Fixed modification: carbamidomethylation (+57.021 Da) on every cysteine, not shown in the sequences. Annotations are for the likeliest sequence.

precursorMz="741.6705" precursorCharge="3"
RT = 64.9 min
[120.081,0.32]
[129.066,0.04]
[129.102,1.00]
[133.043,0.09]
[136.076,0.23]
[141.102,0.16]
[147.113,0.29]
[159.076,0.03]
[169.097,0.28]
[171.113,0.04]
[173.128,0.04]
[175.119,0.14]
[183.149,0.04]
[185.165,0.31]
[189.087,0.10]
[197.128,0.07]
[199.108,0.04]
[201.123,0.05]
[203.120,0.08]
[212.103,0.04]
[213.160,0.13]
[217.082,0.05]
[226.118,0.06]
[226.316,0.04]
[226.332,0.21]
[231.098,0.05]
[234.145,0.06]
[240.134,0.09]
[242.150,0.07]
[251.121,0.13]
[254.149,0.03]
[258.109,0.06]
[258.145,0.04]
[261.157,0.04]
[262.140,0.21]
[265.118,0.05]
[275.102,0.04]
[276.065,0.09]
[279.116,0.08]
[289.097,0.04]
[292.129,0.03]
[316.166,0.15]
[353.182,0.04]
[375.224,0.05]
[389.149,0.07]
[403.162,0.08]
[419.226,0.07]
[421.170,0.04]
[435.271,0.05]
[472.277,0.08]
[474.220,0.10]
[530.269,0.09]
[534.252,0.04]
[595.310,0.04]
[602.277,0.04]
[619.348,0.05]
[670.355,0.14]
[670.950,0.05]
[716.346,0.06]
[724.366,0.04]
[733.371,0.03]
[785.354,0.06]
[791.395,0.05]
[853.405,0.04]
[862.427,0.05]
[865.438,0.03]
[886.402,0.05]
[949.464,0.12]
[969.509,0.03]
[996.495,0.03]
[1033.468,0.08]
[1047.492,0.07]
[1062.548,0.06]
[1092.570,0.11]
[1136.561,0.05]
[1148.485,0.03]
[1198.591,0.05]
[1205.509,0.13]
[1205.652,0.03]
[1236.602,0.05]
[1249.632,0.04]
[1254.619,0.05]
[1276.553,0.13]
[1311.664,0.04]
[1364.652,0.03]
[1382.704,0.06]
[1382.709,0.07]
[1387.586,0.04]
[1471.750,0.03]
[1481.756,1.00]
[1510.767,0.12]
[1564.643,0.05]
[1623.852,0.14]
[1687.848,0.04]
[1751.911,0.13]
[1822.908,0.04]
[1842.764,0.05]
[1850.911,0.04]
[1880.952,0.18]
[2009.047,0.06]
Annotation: 147.11 is y1 | 261.16 is y3 | 419.23 is y5 | 534.25 is y6 | 785.35 is y8 | 886.40 is y9 | 1033.47 is y10 | 1205.51 is y12 | 1276.55 is y13 | 1564.64 is y15 | 1842.76 is y17 | 670.95 is y19(3+) | 213.16 is b2 | 129.10 is y1-18 | 1387.59 is y14-17 | 185.17 is a2 | 120.08 is imm(F) | 133.04 is imm(C(cam))
Peptide: VIPAFMCQAGDFTNHN[+0.9840]GTGGK
Estimated probability: 0.98
Precursor error: +0.5 ppm
Share of listed intensity explained: 30%
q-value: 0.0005
Organism: Rattus norvegicus
Order taken from the database: V1-I2, P3-A4, F5-M6, C7-Q8, G10-D11, N14-H15, G17-T18

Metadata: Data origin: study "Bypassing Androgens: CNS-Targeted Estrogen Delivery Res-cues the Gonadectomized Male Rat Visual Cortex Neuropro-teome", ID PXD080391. Organism(s): Rattus norvegicus. The study asks how androgen deprivation by orchiectomy changes the visual cortex proteome of male Brown Norway rats. It also tests whether brain-targeted estradiol delivery from DHED prodrug eye drops reverses these changes. The discovery comparison is intact (naive) versus orchiectomized rats, n=5 each; a second set compares orchiectomized rats given DHED or vehicle eye drops for 21 days. Recorded for this sample: strain: Brown Norway; material: visual cortex; treatment: orchiectomy. Protease for the digest: trypsin. Which instrument? Orbitrap Exploris 480.